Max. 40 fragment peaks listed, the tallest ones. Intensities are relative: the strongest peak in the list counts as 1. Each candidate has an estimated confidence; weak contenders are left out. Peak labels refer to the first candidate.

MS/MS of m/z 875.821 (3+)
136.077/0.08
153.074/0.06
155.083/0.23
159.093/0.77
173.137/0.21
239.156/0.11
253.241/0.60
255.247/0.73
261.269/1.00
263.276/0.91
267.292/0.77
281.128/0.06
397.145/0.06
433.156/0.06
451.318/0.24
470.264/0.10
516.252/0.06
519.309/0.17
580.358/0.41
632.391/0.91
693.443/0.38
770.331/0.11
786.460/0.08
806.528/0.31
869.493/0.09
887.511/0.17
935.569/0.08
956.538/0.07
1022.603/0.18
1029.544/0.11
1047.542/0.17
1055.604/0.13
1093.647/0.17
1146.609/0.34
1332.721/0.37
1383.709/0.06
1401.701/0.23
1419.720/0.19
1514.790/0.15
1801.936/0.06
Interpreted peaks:
- b3, 632.391
- imm(W), 159.093
- y2, 580.358
- y3, 693.443
- b8, 1146.609
- y4, 806.528
- y1, 451.318
- b10-H2O, 1401.701
- b10, 1419.720
- y6, 1022.603
- b6, 887.511
- y7, 1093.647
- b7, 1047.542
- b2, 519.309
- b11-H2O, 1514.790
- b6-H2O, 869.493
- y5, 935.569
- b5, 786.460
Proposed peptide: [TMTpro]-DVLPGTC[Carbamidomethyl]VWSIASELIEK[TMTpro]
Probability: 0.99
Alternatives: none close
Mods: a TMTpro tag on the N-terminus, carbamidomethylation on C7 and a TMTpro tag on K18; Molecular formula: C106[13C]14H195N23[15N]4O35S; Theoretical neutral mass: 2624.4381 Da; From protein: Myeloid differentiation primary response protein MyD88 (Myd88, G3HQV3); Position in protein: 197-214

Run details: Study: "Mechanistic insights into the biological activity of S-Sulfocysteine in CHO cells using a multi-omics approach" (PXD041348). Sample species: Cricetulus griseus. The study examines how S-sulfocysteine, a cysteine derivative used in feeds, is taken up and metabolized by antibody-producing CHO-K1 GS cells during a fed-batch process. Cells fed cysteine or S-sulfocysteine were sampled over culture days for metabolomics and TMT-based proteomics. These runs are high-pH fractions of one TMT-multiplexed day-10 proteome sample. Experimental condition: run type: fraction series; strain: CHO-K1 GS; material: cells; extract: tryptic peptides, high pH reversed-phase fraction; fraction: fraction 3. Protease used: trypsin. Recorded on timsTOF Pro.